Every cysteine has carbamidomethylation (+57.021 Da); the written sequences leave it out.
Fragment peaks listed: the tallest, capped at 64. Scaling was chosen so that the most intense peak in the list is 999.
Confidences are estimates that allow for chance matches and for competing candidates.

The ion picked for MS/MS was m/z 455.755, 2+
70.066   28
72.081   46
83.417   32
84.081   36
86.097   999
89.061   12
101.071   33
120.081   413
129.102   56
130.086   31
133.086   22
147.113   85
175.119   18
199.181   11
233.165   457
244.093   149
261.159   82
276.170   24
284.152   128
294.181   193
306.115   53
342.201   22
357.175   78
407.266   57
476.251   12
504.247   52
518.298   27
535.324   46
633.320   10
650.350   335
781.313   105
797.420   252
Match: LFDQIFK - near certain, 99%
Calculated monoisotopic mass: 909.4960 Da
Explained intensity: 88%
Bonds covered: 6 of 6
Precursor neutral mass: 909.495 Da
Stretches of unproven order: none
Marked peaks:
| m/z | ion |
|---|---|
| 84.081 | imm(K-NH3) |
| 86.097 | imm(L/I) |
| 101.071 | imm(Q) |
| 120.081 | imm(F) |
| 129.102 | y1-H2O |
| 130.086 | y1-NH3 |
| 147.113 | y1 |
| 233.165 | a2 |
| 244.093 | int. DQ |
| 261.159 | b2 |
| 276.170 | y2-H2O |
| 294.181 | y2 |
| 357.175 | int. DQI |
| 407.266 | y3 |
| 476.251 | a4 |
| 504.247 | b4 |
| 518.298 | y4-NH3 |
| 535.324 | y4 |
| 633.320 | y5-NH3 |
| 650.350 | y5 |
| 797.420 | y6 |

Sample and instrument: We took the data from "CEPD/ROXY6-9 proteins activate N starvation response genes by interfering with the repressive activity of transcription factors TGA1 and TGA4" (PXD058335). The sample was prepared from Arabidopsis thaliana. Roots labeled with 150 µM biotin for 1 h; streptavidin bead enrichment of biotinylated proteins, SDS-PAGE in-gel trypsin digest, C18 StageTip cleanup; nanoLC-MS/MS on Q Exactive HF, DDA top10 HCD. Peptides were produced with trypsin as the protease. Instrument of acquisition: Q Exactive HF. Fragments with a clear isotope pattern were recalculated as singly charged ions.